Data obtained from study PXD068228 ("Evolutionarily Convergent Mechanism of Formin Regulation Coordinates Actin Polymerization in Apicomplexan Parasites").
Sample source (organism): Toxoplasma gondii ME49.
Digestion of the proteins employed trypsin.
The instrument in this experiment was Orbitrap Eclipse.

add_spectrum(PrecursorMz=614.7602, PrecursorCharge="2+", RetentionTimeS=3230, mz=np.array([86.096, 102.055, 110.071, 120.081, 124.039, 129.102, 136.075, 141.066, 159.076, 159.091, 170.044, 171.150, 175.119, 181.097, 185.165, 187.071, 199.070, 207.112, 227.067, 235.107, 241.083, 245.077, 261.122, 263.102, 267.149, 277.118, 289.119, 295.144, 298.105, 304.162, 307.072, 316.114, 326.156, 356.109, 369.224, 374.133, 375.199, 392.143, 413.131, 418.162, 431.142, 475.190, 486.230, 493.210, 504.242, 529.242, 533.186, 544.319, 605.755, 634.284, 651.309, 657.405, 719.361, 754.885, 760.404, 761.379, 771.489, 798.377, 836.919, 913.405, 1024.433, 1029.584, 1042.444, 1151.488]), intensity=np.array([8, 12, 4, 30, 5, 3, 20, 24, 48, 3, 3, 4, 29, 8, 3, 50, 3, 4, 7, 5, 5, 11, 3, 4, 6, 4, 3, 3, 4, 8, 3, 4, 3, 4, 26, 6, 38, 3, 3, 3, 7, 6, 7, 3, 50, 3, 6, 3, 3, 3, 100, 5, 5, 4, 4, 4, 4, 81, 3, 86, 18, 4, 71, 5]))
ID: GEEDFFEAER, very high
PTMs: none | Calculated mass: 1227.5044 Da | Precursor mass error: +1.2 ppm | Explained intensity: 78% | Backbone bonds with an ion: 8 of 9 | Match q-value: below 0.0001 | Source protein: K Homology domain-containing protein (TGME49_209210, S8FEY2) | Location: 894-903 | Taxon: Toxoplasma gondii
Marked peaks: 102.06 (imm. E), 120.08 (imm. F), 159.08 (a2), 175.12 (y1), 187.07 (b2), 227.07 (int(ED-H2O)), 235.11 (int(DF-CO)), 245.08 (int(ED)), 263.10 (int(DF)), 267.15 (int(FF-CO)), 277.12 (int(FE)), 295.14 (int(FF)), 298.11 (b3-H2O), 304.16 (y2), 316.11 (b3), 326.16 (y5(2+)), 374.13 (int(EDF-H2O)), 375.20 (y3), 392.14 (int(EDF)), 413.13 (b4-H2O), 431.14 (b4), 486.23 (y4-H2O), 504.24 (y4), 605.76 (prec-H2O(2+)), 634.28 (y5-NH3), 651.31 (y5), 798.38 (y6), 913.41 (y7), 1024.43 (y8-H2O), 1042.44 (y8)